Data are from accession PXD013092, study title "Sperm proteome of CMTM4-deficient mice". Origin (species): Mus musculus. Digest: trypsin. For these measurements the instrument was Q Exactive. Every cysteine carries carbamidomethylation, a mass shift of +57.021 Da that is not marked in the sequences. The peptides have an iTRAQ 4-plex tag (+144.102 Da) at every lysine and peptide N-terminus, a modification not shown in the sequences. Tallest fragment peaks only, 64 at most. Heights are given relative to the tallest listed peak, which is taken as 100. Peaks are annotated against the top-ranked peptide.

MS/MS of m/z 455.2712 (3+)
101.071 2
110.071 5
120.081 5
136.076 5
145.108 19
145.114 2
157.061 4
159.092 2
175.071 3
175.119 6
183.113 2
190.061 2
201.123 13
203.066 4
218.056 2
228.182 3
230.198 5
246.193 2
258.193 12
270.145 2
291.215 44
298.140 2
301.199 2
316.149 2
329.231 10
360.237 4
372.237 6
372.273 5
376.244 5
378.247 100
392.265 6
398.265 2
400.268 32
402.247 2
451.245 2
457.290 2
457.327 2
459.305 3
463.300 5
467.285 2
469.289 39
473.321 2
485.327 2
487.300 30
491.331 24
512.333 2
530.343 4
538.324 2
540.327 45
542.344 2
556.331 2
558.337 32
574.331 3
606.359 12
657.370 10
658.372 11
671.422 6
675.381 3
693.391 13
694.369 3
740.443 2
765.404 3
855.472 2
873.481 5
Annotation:
* 291.215 = y1 +K
* 378.247 = y2 +S
* 491.331 = y3 +I
* 606.359 = y4 +D
* 693.391 = y5 +S
* 258.193 = b1 +I
* 329.231 = b2 +A
* 400.268 = b3 +A
* 487.300 = b4 +S
* 558.337 = b5 +A
* 671.422 = b6 +L
* 873.481 = b8 +SD
* 360.237 = y2-H2O
* 473.321 = y3-H2O
* 675.381 = y5-H2O
* 469.289 = b4-H2O
* 540.327 = b5-H2O
* 740.443 = b7-H2O
* 855.472 = b8-H2O
* 230.198 = a1
* 372.273 = a3
* 459.305 = a4
* 530.343 = a5
* 175.071 = int. SD-CO
* 183.113 = int. LS-H2O
* 201.123 = int. LS
* 203.066 = int. SD
* 298.140 = int. LSD-H2O
* 316.149 = int. LSD
* 145.108 = cleaved tag
Candidate: IAASALSDISK (prob. 0.99)
Precursor mass error: -3.3 ppm
Protein: Sperm-associated antigen 6 (Spag6, Q9JLI7)
Residues: 186-196
Taxon: Mus musculus
Observed mass: 1362.792 Da
Order taken from the database: none